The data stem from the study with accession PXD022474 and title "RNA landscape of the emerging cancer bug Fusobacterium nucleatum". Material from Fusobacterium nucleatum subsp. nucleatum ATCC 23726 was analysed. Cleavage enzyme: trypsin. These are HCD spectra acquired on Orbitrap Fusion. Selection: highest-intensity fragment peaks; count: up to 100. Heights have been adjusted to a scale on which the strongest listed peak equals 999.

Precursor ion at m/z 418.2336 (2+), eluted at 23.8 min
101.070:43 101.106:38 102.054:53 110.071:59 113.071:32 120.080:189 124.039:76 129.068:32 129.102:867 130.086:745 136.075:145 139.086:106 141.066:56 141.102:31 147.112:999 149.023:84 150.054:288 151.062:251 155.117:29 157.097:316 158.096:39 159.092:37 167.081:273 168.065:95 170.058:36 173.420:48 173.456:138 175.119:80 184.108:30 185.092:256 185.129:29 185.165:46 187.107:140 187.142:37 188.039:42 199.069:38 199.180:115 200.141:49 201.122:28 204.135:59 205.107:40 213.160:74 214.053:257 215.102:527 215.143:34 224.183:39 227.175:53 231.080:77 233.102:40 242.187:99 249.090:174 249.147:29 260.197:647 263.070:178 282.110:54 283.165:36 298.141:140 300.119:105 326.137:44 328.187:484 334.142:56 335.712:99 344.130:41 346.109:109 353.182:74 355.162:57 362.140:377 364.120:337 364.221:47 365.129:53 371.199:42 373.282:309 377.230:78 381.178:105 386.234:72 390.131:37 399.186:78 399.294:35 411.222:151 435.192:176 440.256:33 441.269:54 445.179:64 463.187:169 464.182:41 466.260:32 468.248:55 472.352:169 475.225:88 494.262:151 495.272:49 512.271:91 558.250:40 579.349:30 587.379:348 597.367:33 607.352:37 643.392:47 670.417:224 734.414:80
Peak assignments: 101.11 = immonium K, 129.10 = y_1-H2O, 130.09 = y_1-NH3, 147.11 = y_1, 185.09 = b_2-CH4SO, 231.08 = b_2-H2O, 242.19 = y_2-H2O, 249.09 = b_2, 260.20 = y_2, 300.12 = b_3-CH4SO, 328.19 = internal-DVL, 346.11 = b_3-H2O, 362.14 = internal-M[Oxidation]DV, 364.12 = b_3, 373.28 = y_3, 386.23 = parent-CH4SO++, 399.19 = b_4-CH4SO, 435.19 = a_4, 441.27 = internal-DVLL, 445.18 = b_4-H2O, 463.19 = b_4, 472.35 = y_4, 475.23 = internal-M[Oxidation]DVL, 512.27 = b_5-CH4SO, 587.38 = y_5, 670.42 = y_6-CH4SO, 734.41 = y_6
First choice: TM[Oxidation]DVLLK
Certainty: 0.99
Chemical formula: C36H66N8O12S
Calculated mass: 834.4521 Da
Error: +0.7 ppm
Neutral mass: 834.453 Da
Residues the ladder does not order: none